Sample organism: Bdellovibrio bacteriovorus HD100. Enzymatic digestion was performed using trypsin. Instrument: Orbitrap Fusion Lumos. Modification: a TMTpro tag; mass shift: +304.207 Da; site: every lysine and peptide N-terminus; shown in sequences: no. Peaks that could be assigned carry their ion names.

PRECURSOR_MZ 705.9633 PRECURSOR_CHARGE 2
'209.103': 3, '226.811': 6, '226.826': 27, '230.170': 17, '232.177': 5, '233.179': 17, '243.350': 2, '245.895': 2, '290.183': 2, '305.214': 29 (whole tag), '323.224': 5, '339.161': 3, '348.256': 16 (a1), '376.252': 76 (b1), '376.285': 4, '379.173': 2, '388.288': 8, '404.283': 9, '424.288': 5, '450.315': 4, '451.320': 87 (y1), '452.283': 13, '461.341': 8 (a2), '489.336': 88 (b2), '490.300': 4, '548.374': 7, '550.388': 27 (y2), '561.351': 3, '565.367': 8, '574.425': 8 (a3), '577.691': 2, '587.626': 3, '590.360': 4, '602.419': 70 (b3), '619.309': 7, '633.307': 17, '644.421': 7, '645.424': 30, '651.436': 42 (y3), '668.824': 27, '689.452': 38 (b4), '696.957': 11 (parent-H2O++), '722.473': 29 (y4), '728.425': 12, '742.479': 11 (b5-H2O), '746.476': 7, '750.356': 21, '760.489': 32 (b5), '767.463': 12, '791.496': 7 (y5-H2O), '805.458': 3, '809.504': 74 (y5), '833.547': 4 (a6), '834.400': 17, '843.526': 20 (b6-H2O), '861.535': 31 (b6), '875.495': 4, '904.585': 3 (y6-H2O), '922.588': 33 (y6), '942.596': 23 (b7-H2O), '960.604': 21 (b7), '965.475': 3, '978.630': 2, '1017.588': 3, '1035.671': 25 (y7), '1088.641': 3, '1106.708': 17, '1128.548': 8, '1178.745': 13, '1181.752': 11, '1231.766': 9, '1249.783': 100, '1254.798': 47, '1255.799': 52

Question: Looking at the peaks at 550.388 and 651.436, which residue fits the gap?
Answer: Peak-to-peak difference 101.048; matches threonine (T), residue mass 101.048.

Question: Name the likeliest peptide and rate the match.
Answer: ALISATVK
ID confidence: 99%
Could also be: nothing close

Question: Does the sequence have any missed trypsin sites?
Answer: None were missed.

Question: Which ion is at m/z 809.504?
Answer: The signal at m/z 809.504 corresponds to y5, namely the last 5 residues (SATVK), charge 1+.

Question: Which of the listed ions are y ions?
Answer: y1, y2, y3, y4, y5, y6 and y7.